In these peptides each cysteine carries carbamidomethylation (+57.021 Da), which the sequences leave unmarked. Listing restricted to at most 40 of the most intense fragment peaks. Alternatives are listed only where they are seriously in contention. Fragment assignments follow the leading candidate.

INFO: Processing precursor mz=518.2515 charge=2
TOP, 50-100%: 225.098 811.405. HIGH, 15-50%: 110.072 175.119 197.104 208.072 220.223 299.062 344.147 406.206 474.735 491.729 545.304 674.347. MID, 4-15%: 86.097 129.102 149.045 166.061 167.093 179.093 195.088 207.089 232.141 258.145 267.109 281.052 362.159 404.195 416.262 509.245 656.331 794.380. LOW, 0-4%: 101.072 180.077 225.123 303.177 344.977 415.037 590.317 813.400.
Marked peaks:
y1: 175.119
y2: 303.177
y3: 416.262
y4: 545.304
y5: 674.347
y6: 811.405
y6(2+): 406.206
y7(2+): 474.735
b2: 225.098
b3: 362.159
y5-H2O: 656.331
y6-NH3: 794.380
b2-H2O: 207.089
b3-H2O: 344.147
a2: 197.104
precursor-H2O(2+): 509.245
internal HE: 267.109
imm L/I: 86.097
imm Q: 101.072
imm H: 110.072
Best hit: SHHEELQR - almost certain, 99%
Chemical formula: C42H66N16O15; Theoretical neutral mass: 1034.4894 Da; Error: -0.9 ppm; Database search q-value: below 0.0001; Measured neutral mass: 1034.488 Da

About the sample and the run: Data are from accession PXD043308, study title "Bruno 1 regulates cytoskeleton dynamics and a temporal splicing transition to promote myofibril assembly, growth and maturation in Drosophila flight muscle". Sample organism: Drosophila melanogaster. Sample conditions: material: flight muscle. Digestion protease: trypsin. The spectra come from Q Exactive HF, and fragmentation was by HCD.